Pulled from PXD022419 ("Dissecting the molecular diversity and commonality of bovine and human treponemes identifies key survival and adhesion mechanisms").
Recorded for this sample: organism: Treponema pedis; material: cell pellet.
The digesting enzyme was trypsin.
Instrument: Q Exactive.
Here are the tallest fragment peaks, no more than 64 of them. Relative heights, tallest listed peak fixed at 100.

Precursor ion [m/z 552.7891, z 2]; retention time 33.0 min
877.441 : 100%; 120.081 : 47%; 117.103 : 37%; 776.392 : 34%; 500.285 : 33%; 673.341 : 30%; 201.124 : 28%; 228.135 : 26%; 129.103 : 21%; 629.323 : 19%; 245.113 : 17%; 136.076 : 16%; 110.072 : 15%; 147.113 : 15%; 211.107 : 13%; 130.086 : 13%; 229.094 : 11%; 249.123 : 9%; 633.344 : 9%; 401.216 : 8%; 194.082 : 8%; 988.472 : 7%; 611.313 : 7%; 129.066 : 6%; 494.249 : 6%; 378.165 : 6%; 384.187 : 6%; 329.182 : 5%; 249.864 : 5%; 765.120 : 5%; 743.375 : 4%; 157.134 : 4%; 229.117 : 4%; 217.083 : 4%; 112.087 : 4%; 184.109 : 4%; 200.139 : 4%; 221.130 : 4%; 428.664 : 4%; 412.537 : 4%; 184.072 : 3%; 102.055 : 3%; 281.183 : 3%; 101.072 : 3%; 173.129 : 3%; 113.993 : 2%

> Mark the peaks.
877.44  y(7)
120.08  Imm-F
776.39  y(6)
500.29  y(4)
201.12  internal EV-CO
228.14  b(2)
629.32  y(5)
245.11  y(2)
211.11  b(2)-NH3
249.12  internal TF
401.22  y(3)
988.47  y(8)-NH3
611.31  y(5)-H2O
494.25  y(8)-H2O²⁺
378.17  internal TFE
384.19  y(3)-NH3
329.18  b(3)
229.12  internal EV
112.09  Imm-R-NH3
200.14  a(2)
221.13  internal TF-CO
102.06  Imm-E
101.07  Imm-Q

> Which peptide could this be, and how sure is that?
VQTFEVRPE
Posterior probability: 99%

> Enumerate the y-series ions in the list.
y2, y3, y4, y5, y6 and y7.

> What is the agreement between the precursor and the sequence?
From the calculated m/z, 552.7878, an error of +2.3 ppm follows.